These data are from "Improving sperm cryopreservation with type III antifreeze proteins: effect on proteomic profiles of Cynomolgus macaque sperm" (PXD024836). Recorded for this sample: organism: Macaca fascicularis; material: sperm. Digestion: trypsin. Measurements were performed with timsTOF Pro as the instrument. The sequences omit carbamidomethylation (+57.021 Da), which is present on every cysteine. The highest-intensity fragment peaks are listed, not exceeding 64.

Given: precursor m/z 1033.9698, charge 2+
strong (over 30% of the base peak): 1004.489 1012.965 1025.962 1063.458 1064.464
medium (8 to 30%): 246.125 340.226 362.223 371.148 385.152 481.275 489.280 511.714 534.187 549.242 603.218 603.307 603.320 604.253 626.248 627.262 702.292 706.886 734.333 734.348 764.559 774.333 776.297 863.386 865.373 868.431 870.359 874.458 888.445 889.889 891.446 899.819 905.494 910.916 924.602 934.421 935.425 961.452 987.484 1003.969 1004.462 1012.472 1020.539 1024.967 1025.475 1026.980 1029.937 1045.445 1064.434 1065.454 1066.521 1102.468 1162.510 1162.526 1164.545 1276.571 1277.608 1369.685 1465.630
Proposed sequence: ECLMSK(carb)LVEAEMDGAAAAK - 40%; or something unlisted - 60%
Peak annotations: 385.152 (b3-H2O) | 603.218 (b5-H2O) | 603.307 (y7) | 734.348 (y8) | 774.333 (b6-H2O) | 863.386 (y9) | 889.889 (b16²⁺) | 934.421 (y10) | 935.425 (y10+i) | 1004.489 (b8) | 1024.967 (p-H2O²⁺) | 1025.475 (p-NH3²⁺) | 1045.445 (y11-H2O) | 1063.458 (y11) | 1162.526 (y12)